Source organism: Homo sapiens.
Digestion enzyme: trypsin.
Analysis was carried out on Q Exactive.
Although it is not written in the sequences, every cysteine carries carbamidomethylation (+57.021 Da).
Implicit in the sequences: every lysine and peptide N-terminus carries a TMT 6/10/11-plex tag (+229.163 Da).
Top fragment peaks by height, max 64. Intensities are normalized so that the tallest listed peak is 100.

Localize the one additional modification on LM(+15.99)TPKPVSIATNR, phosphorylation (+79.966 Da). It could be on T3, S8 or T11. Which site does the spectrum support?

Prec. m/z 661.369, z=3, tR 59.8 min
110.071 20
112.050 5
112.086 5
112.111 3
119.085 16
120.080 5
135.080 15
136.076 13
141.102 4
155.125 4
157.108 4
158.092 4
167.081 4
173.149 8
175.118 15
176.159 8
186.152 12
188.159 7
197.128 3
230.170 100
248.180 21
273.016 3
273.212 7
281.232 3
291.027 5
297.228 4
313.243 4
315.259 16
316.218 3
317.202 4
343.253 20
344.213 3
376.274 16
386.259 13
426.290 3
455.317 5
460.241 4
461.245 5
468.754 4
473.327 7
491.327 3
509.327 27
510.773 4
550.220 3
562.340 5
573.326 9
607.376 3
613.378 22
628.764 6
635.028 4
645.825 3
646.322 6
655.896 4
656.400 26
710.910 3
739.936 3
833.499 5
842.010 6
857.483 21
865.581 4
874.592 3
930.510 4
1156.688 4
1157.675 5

The peptide is LM(+15.99)T(+79.97)PKPVSIATNR; the site is T3. Checked against y10++ at 656.400 and y8+ at 857.483: T3 fits, no fit for S8. For y4+ at 461.245 and y8+ at 857.483, T3 gives a match and placement on T11 gives none.

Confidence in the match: 99%
Explained peaks:
mz,ion
112.086,imm. R-NH3
157.108,y1-H2O+
158.092,y1-NH3+
175.118,y1+
230.170,cleaved tag
315.259,a1+
343.253,b1+
426.290,b2-CH4SO+
461.245,y4+
573.326,b3-H3PO4+
655.896,b8-H3PO4++
656.400,y10++
857.483,y8+